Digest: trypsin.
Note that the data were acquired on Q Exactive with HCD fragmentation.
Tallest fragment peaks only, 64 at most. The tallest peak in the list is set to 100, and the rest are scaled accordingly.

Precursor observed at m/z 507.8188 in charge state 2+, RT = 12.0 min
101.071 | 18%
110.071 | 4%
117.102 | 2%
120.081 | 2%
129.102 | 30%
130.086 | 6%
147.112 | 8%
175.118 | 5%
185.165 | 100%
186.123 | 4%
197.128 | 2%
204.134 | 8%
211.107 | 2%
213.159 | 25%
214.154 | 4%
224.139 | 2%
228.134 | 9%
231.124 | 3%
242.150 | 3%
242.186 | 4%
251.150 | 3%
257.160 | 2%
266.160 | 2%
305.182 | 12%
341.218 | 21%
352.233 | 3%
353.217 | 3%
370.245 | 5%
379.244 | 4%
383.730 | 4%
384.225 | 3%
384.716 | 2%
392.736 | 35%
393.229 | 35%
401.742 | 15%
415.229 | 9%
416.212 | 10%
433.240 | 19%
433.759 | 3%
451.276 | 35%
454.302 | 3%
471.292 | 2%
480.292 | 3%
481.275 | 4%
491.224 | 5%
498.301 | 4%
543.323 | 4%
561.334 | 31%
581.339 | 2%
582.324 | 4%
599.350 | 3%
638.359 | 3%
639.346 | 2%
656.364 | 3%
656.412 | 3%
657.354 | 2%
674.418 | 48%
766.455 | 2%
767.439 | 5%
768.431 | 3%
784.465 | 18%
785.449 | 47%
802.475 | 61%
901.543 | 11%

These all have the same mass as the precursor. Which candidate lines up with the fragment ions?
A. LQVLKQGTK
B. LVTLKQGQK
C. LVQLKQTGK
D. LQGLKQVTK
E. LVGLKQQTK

Option C. Matches among the b and y ions: 10 for A, 6 for B, 13 for C, 4 for D and 6 for E.

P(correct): 0.99
Peaks accounted for: 101.071 [imm Q], 129.102 [y1-H2O], 130.086 [y1-NH3], 147.112 [y1], 185.165 [a2], 186.123 [y2-H2O], 204.134 [y2], 213.159 [b2], 214.154 [int QL-CO], 228.134 [int VQ], 242.150 [int QL], 242.186 [int LK], 257.160 [int KQ], 305.182 [y3], 341.218 [b3], 370.245 [int QLK], 392.736 [y7-H2O²⁺], 393.229 [y7-NH3²⁺], 401.742 [y7²⁺], 415.229 [y4-H2O], 416.212 [y4-NH3], 433.240 [y4], 451.276 [y8²⁺], 454.302 [b4], 471.292 [int LKQT], 498.301 [int QLKQ], 543.323 [y5-H2O], 561.334 [y5], 656.412 [y6-H2O], 674.418 [y6], 784.465 [y7-H2O], 785.449 [y7-NH3], 802.475 [y7], 901.543 [y8]